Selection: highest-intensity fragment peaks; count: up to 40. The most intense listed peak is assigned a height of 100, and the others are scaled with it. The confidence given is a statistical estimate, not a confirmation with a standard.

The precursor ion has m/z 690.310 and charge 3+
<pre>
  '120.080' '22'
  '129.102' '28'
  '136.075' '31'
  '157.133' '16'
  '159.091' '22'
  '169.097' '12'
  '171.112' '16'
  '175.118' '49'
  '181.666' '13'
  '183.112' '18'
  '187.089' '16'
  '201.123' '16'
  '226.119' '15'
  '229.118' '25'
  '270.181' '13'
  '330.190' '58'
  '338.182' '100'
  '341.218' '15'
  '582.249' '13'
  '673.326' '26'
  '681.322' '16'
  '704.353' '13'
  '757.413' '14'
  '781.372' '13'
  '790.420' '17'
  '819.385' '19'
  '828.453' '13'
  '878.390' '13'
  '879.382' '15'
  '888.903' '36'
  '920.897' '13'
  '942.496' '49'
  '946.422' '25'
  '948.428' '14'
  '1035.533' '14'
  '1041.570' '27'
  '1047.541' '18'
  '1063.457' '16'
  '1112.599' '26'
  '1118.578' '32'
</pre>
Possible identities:
  DKASGDFVWDEDESEALR	high, 90%
Chemical formula: C88H129N23O35; Cleavages seen: 5 of 17; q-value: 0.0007; Protein match: RNA polymerase sigma factor SigA (sigA, P9WGI1); Protein positions: 196-213; Organism: Mycobacterium tuberculosis; Measured neutral mass: 2067.908 Da
Fragment annotation: imm. F at 120.08, imm. W at 159.09, y1 at 175.12, b2-H2O at 226.12, y6 at 704.35, y7 at 819.39, y8 at 948.43, y9 at 1063.46

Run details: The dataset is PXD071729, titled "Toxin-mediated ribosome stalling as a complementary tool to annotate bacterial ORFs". Species of origin: Mycobacterium tuberculosis H37Rv. Protein cleavage by trypsin. Spectrometer: Orbitrap Eclipse.